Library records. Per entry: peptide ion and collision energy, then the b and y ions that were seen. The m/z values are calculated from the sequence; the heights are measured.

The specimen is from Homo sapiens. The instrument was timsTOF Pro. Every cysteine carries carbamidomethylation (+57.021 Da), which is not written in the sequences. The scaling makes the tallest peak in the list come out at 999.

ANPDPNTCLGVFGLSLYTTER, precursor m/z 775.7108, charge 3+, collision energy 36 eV
304.162 412 y2
335.164 889 y5²⁺
405.209 423 y3
491.764 637 y8²⁺
495.220 132 b5
506.257 999 y4
593.809 417 y10²⁺
609.263 516 b6
669.320 599 y5
710.310 335 b7
782.404 390 y6
869.436 648 y7
870.341 395 b8
982.520 115 y8
983.425 274 b9
1039.542 527 y9
1040.447 357 b10
1139.515 110 b11
1186.610 230 y10

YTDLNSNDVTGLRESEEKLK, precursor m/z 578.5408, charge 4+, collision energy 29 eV
260.197 216 y2
380.145 453 b3
388.292 179 y3
493.229 188 b4
517.334 216 y4
594.833 204 y10²⁺
607.272 171 b5
645.357 999 y11²⁺
646.377 86 y5
694.304 375 b6
694.891 575 y12²⁺
752.404 420 y13²⁺
809.426 294 y14²⁺
852.942 310 y15²⁺
909.963 281 y16²⁺
923.374 273 b8
1131.637 106 y9

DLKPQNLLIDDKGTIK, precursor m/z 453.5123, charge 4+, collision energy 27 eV
260.197 551 y2
291.666 51 b5²⁺
445.253 528 y8²⁺
501.795 562 y9²⁺
546.361 136 y5
558.337 488 y10²⁺
582.325 403 b5
633.340 760 b11²⁺
661.388 789 y6
776.415 999 y7
776.422 397 b14²⁺
889.499 295 y8
1002.583 267 y9

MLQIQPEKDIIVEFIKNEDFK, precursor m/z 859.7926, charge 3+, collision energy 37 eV
245.132 803 b2
373.190 833 b3
520.774 891 y8²⁺
538.251 421 y4
542.279 999 b9²⁺
598.821 813 b10²⁺
614.333 666 b5
652.294 470 y5
769.418 685 b13²⁺
780.389 598 y6
933.996 774 y15²⁺
982.522 793 y16²⁺
1142.598 441 b19²⁺
1196.634 411 b10
1268.652 264 y10

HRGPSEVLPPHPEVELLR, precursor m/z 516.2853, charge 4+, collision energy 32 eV
288.203 565 y2
294.167 126 b2
332.662 412 b6²⁺
382.196 664 b7²⁺
401.287 500 y3
428.250 609 y7²⁺
438.738 999 b8²⁺
496.780 412 y8²⁺
530.330 220 y4
535.274 516 b5
545.306 565 y9²⁺
593.833 368 y10²⁺
604.320 291 b11²⁺
629.398 500 y5
664.316 659 b6
758.441 214 y6
763.385 642 b7
855.493 752 y7
856.473 428 y15²⁺
876.469 489 b8
973.521 247 b9
992.552 329 y8
1089.605 121 y9
1186.658 104 y10

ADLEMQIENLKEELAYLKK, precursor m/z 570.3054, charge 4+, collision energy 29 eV
300.155 540 b3
388.292 733 y3
551.355 846 y4
561.332 910 y9²⁺
617.874 886 y10²⁺
622.392 741 y5
674.895 677 y11²⁺
735.476 161 y6
739.417 942 y12²⁺
795.959 701 y13²⁺
859.988 999 y14²⁺
864.519 637 y7
990.030 660 y16²⁺
993.562 508 y8
1121.656 370 y9

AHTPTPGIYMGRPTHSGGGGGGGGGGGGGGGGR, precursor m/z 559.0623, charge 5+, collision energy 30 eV
209.103 571 b2
289.162 147 y3
303.156 460 b6²⁺
310.151 295 b3
346.183 999 y4
388.208 387 b8²⁺
403.205 704 y5
458.703 414 y14²⁺
460.226 474 y6
508.251 350 b5
517.248 364 y7
574.269 221 y8
631.291 249 y9
662.326 299 b7
690.348 152 b13²⁺
775.410 322 b8
859.377 216 y13

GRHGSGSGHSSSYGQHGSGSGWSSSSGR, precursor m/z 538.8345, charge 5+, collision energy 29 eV
319.172 514 y3
406.204 243 y4
417.192 606 b9²⁺
460.708 335 b10²⁺
493.237 999 y5
495.242 456 b5
504.224 549 b11²⁺
547.740 525 b12²⁺
552.264 381 b6
580.269 416 y6
639.296 381 b7
657.782 624 b14²⁺
696.317 341 b8
721.811 439 b15²⁺
833.376 537 b9
1026.431 329 y21²⁺

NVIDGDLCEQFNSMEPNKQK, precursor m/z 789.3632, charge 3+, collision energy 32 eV
214.119 639 b2
327.203 368 b3
403.266 514 y3
442.230 255 b4
481.242 439 y8²⁺
499.251 167 b5
517.309 343 y4
538.264 736 y9²⁺
611.798 426 y10²⁺
614.362 472 y5
743.405 351 y6
820.364 259 y13²⁺
876.906 410 y14²⁺
962.930 272 y16²⁺
1020.443 272 y17²⁺
1075.520 180 y9
1076.985 999 y18²⁺
1222.589 138 y10